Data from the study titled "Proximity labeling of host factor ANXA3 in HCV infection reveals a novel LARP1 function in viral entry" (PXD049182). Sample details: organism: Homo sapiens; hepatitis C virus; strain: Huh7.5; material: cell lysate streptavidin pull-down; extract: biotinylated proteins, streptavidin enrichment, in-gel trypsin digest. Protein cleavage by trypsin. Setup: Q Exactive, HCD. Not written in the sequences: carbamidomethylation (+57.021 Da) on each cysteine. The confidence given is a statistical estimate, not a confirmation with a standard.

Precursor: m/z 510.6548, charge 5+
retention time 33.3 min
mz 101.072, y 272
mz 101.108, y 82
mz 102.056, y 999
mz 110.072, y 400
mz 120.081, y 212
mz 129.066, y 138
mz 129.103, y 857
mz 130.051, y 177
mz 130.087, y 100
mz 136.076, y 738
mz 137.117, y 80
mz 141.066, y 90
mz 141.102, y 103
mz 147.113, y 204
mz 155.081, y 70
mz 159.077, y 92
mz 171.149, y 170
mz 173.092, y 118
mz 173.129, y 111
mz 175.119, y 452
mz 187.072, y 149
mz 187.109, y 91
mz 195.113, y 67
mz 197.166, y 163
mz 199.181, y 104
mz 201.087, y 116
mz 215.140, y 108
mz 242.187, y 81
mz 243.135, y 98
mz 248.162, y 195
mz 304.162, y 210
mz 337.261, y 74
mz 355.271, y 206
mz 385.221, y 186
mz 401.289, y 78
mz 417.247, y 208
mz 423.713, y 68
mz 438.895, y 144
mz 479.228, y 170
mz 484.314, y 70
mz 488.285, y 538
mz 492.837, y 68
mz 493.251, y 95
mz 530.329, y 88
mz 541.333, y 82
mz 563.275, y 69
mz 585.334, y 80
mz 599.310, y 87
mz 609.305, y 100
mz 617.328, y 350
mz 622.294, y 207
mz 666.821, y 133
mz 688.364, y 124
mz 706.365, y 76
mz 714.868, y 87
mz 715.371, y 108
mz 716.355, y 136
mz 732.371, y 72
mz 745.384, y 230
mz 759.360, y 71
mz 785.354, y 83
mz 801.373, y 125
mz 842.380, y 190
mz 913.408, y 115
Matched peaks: [(101.072, "imm(Q)"), (101.108, "a(1)"), (102.056, "imm(E)"), (110.072, "imm(H)"), (129.103, "y(1)-H2O"), (130.087, "y(1)-NH3"), (147.113, "y(1)"), (242.187, "b(2)"), (248.162, "y(2)"), (337.261, "b(3)-H2O"), (355.271, "b(3)"), (385.221, "y(3)"), (423.713, "y(7)(2+)"), (479.228, "y(8)-NH3(2+)"), (484.314, "b(4)"), (541.333, "b(5)"), (585.334, "y(5)"), (706.365, "b(13)-NH3(2+)"), (714.868, "b(13)(2+)"), (715.371, "b(13)(2+) 13C"), (732.371, "y(6)")]
Shortlist:
  KLLEGEESRLESGM[+15.9949]QNM[+15.9949]SIHTK | confident, 99%
Modifications: oxidation on M14 and oxidation on M17 | Formula: C104H177N31O39S2 | Theoretical neutral mass: 2548.2261 Da | Precursor mass error: +4.5 ppm | Intensity explained: 39% | Protein: Keratin, type II cytoskeletal 8 (KRT8, P05787) | Measured neutral mass: 2548.238 Da